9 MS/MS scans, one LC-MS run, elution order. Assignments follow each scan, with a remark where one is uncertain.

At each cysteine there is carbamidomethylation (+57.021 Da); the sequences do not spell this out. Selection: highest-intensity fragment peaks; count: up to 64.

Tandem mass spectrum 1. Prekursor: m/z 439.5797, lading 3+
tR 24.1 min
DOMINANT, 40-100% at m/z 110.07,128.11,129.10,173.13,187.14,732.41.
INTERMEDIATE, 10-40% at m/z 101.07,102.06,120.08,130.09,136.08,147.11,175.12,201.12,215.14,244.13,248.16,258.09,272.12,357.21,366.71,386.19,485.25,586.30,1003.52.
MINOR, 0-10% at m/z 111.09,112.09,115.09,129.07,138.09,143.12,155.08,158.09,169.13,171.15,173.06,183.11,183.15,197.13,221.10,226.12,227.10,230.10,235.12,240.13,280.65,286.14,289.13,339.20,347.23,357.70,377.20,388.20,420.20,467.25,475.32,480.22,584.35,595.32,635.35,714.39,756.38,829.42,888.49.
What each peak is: y1+ +K (147.11); y2+ +T (248.16); y3+ +V (347.23); y4+ +K (475.32); y5+ +C (635.35); y6+ +P (732.41); y6++ (366.71); y8+ +GV (888.49); y9+ +N[Deamidated] (1003.52); b2+ +VT (201.12); y1-H2O+ (129.10); y1-NH3+ (130.09); y6-H2O++ (357.70); b2-H2O+ (183.11); a2+ (173.13); int N[Deamidated]GV (272.12); int LN[Deamidated]G (286.14); int PCK (386.19); int CKV (388.20); int VPCK (485.25); int PCKVT (586.30)
Call: VTLN[Deamidated]GVPCKVTK, near certain, 99%
Intensity explained: 48%; Order not shown by the fragments: V1-T2, G5-V6

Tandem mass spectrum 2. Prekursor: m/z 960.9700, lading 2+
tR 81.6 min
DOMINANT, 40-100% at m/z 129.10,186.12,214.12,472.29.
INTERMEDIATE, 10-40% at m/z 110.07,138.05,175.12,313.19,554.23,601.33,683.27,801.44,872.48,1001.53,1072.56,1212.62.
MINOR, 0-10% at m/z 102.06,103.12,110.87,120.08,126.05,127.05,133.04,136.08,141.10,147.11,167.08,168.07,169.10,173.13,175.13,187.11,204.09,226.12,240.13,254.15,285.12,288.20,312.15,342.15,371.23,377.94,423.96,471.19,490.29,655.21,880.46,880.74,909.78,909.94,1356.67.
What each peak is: y1+ +R (175.12); y2+ +I (288.20); y4+ +PS (472.29); y5+ +E (601.33); y7+ +SL (801.44); y8+ +A (872.48); y9+ +E (1001.53); y10+ +A (1072.56); b2+ +NV (214.12); b3+ +V (313.19); y12-CH4SO+ (1212.62); y14-CH4SO+ (1356.67); a2+ (186.12); int VS-H2O (169.10); int VS (187.11); imm(E) (102.06)
Call: NVVSTGSGM[Oxidation]AEASLEPSIR, near certain, 99%
Intensity explained: 64%; Order not shown by the fragments: N1-V2, S4-M9, S13-L14, P16-S17

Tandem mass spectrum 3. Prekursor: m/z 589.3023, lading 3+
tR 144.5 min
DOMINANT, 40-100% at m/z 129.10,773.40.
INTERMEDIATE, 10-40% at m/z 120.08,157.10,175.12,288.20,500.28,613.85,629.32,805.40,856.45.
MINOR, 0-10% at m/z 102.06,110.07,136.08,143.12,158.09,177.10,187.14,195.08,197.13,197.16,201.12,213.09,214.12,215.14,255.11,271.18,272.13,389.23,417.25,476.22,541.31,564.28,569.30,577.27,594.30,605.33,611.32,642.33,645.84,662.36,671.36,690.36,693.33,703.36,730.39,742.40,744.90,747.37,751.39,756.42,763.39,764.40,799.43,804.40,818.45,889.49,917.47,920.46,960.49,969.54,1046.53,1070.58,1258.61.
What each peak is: y1+ +R (175.12); y2+ +L (288.20); y3+ +E (417.25); y4+ +M[Oxidation] (564.28); y5+ +E (693.33); y8+ +GGL (920.46); y11++ +RTL (645.84); y12++ +D (703.36); y14++ +GF (805.40); b2+ +GV (157.10); b3+ +G (214.12); b10+ (960.49); y1-NH3+ (158.09); y2-NH3+ (271.18); y4-CH4SO+ (500.28); y5-CH4SO+ (629.32); y7-CH4SO+ (799.43); y8-CH4SO+ (856.45); y9-CH4SO+ (969.54); y10-CH4SO+ (1070.58); y11-CH4SO++ (613.85); y12-CH4SO++ (671.36); y14-CH4SO++ (773.40); a2+ (129.10); int TL-CO (187.14); int TL-H2O (197.13); int TL (215.14); int DR (272.13); int GFDR (476.22); imm(E) (102.06); imm(F) (120.08)
Call: GVGFDRTLGGLEM[Oxidation]ELR, near certain, 99%
Intensity explained: 76%; Order not shown by the fragments: G1-V2, R6-L8

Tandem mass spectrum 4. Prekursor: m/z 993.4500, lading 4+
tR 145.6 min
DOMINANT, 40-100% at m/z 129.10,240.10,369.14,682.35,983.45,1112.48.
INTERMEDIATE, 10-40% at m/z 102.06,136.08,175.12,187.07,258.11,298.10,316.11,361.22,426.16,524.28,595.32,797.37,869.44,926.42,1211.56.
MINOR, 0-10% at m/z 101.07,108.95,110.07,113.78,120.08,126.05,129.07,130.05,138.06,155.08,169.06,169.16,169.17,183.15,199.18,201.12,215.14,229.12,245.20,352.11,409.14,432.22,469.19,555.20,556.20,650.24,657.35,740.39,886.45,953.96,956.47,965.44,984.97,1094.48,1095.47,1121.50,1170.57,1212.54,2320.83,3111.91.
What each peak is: y1+ +R (175.12); y3+ +SV (361.22); y4+ +Y (524.28); y5+ +A (595.32); y6+ +S (682.35); y7+ +D (797.37); y8+ +E (926.42); y9+ +G (983.45); y10+ +E (1112.48); y11+ +V (1211.56); y9-H2O+ (965.44); y10-H2O+ (1094.48); y10-NH3+ (1095.47); b2-NH3+ (240.10); b3-NH3+ (369.14); b4-NH3+ (426.16); b5-NH3+ (555.20); a1+ (101.07); int EG-H2O (169.06); int EG (187.07); int VT (201.12); int VE (229.12); int QE (258.11); int EGE-H2O (298.10); int EGE (316.11); imm(E) (102.06); imm(Y) (136.08)
Call: QQEGEASSQDMTAQVTSPSGKVEAAEIVEGEDSAYSVR, very likely, 90%
Intensity explained: 71%; Order not shown by the fragments: Q1-I27, S36-V37

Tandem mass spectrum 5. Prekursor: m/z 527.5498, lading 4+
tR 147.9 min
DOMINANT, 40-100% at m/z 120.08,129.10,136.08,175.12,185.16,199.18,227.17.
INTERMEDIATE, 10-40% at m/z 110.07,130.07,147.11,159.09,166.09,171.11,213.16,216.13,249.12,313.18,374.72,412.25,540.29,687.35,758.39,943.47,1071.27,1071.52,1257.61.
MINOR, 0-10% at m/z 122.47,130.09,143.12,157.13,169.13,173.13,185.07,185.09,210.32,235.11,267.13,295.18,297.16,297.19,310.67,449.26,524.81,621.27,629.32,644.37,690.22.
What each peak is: y1+ +R (175.12); y4+ +HLD (540.29); y5+ +F (687.35); y6+ +A (758.39); y8+ +GQ (943.47); y9+ +Q (1071.52); y10+ +W (1257.61); y10++ (629.32); b2+ +IL (227.17); a2+ (199.18); int PS (185.09); int LV-CO (185.16); int LV (213.16); int SK (216.13); int PSK-H2O (295.18); int PSK (313.18); int PSKV (412.25); imm(H) (110.07); imm(F) (120.08); imm(W) (159.09)
Call: ILVIPSKVWQGQAFHLDR, very likely, 90%
Intensity explained: 60%; Order not shown by the fragments: V3-V8, G11-Q12, H15-D17

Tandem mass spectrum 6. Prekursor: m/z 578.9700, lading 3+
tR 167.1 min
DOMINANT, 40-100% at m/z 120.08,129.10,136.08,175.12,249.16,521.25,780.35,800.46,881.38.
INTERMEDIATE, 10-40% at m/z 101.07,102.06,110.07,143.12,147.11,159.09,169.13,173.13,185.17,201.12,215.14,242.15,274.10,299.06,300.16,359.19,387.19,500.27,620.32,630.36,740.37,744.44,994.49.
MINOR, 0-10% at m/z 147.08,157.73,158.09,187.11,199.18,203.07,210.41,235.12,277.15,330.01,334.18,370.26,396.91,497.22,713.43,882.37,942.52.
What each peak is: y1+ +R (175.12); y4+ +SCV (521.25); y5+ +V (620.32); y6+ +C (780.35); y7+ +T (881.38); y8+ +L (994.49); b2+ +IS (201.12); b4+ +DA (387.19); b5+ +L (500.27); y1-NH3+ (158.09); a2+ (173.13); a4+ (359.19); int SDA (274.10); int DAL (300.16); imm(Q) (101.07)
Call: ISDALLQLTCVSCVR, near certain, 99%
Intensity explained: 36%; Order not shown by the fragments: I1-S2, D3-A4, L6-Q7, S12-V14

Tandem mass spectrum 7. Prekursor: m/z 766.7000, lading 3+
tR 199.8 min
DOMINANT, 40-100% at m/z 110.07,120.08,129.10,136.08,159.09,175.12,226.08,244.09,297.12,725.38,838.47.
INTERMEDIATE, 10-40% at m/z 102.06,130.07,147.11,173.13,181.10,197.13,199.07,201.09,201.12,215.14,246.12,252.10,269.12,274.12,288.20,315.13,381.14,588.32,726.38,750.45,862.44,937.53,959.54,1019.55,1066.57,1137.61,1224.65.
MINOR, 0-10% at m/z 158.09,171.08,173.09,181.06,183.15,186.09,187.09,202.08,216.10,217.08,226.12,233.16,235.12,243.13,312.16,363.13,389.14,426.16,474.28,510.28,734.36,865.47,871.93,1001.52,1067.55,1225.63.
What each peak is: y1+ +R (175.12); y2+ +I (288.20); y3+ +W (474.28); y4+ +N (588.32); y5+ +H (725.38); y6+ +L (838.47); y7+ +V (937.53); y8+ +E (1066.57); y9+ +A (1137.61); y10+ +S (1224.65); y12++ +DQ (734.36); b2+ +EN (244.09); b3+ +A (315.13); y1-NH3+ (158.09); b2-H2O+ (226.08); b3-H2O+ (297.12); b4-H2O+ (426.16); a1+ (102.06); a2+ (216.10); int AE-CO (173.09); int IS-CO (173.13); int NA (186.09); int AE (201.09); int IS (201.12); int EI-CO (215.14); int EI (243.13); int SW-CO (246.12); int SW (274.12); int SWD (389.14); imm(H) (110.07); imm(W) (159.09)
Call: ENAEISWDQSAEVLHNWIR isolated at M+1, toss-up, 55%; else ENAEISWDQ[Deamidated]SAEVLHNWIR, long shot, 35%

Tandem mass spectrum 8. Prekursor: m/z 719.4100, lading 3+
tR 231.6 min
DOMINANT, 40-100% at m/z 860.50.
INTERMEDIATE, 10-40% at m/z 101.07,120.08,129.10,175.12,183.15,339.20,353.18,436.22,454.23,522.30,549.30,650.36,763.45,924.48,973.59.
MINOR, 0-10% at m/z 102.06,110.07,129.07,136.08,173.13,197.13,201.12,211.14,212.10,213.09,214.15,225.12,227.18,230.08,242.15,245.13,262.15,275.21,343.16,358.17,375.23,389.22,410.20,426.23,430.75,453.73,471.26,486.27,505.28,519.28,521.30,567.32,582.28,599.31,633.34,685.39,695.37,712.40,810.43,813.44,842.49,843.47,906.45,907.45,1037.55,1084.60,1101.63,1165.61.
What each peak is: y1+ +R (175.12); y2+ +S (262.15); y3+ +L (375.23); y4+ +F (522.30); y5+ +Q (650.36); y6+ +L (763.45); y7+ +P (860.50); y7++ (430.75); y8+ +L (973.59); b2+ +QL (242.15); b4+ +QT (471.26); y2-NH3+ (245.13); y4-NH3+ (505.28); y5-NH3+ (633.34); y7-H2O+ (842.49); y7-NH3+ (843.47); b2-NH3+ (225.12); b3-NH3+ (353.18); b4-NH3+ (454.23); b5-NH3+ (567.32); b7-NH3+ (810.43); b8-NH3+ (924.48); b9-NH3+ (1037.55); b9-NH3++ (519.28); a1+ (101.07); a2+ (214.15); int LS-CO (173.13); int LP-CO (183.15); int LS (201.12); int LP (211.14); int DN (230.08); int QLP (339.20); int DNL (343.16); int KDN (358.17); int LQF (389.22); int PLQF (486.27); imm(F) (120.08)
Call: QLQTLKDNLQLPLQFLSR isolated at M+1, toss-up, 40%; else QLQTLKDN[Deamidated]LQLPLQFLSR, long shot, 35%; else QLQTLKDNLQ[Deamidated]LPLQFLSR, long shot, 10%; else something else, long shot, 15%

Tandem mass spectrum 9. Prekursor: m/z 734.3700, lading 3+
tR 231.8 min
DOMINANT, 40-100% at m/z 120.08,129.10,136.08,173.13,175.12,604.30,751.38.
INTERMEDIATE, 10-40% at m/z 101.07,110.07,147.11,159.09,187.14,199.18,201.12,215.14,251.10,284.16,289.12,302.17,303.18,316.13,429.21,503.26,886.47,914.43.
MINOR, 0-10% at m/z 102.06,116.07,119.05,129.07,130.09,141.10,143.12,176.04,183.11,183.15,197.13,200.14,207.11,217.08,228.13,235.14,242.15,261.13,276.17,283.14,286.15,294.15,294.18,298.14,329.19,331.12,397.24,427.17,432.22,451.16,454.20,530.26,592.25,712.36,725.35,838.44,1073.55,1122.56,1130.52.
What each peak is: y1+ +R (175.12); y2+ +Q (303.18); y3+ +E (432.22); y4+ +A (503.26); y5+ +T (604.30); y6+ +F (751.38); y7+ +Y (914.43); y9+ +SE (1130.52); b2+ +TV (201.12); b3+ +T (302.17); y2-NH3+ (286.15); y5-NH3++ (294.15); b2-H2O+ (183.11); b3-H2O+ (284.16); b4-H2O+ (397.24); b6-H2O+ (712.36); a2+ (173.13); int TI-CO (187.14); int TI-H2O (197.13); int IN-CO (200.14); int TI (215.14); int SE (217.08); int IN (228.13); int WE (316.13); int NSE (331.12); int IWE (429.21); int TIWE (530.26); imm(Q) (101.07); imm(E) (102.06); imm(F) (120.08); imm(Y) (136.08); imm(W) (159.09)
Call: TVTIWEIINSEYFTAEQR isolated at M+1, very likely, 90%
Intensity explained: 71%; Order not shown by the fragments: T1-V2, I4-N9, S10-E11

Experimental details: Taxon: Homo sapiens. Sample conditions: material: primary fibroblasts; treatment: interleukin 1-beta; extract: cytoplasmic fraction; method: Q Exactive, data-dependent, label-free. The digesting enzyme was trypsin. Precursors were fragmented using HCD.